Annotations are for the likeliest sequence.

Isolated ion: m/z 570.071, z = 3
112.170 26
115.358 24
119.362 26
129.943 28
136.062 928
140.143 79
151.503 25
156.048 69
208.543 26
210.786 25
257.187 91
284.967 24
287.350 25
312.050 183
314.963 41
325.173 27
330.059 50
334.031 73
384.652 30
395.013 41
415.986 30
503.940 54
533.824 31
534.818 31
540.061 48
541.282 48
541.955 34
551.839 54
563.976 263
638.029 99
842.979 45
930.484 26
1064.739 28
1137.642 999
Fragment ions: -
Proposed sequence: unassigned
Measured neutral mass: 1707.191 Da

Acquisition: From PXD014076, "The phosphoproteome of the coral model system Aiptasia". Organism: Exaiptasia diaphana. Conditions of this sample: material: whole anemones; extract: TiO2 phosphopeptide enrichment after high pH fractionation. Cleavage enzyme: trypsin. Peaks come from MaxQuant's processed lists, in which most multiply charged fragments are given as 1+.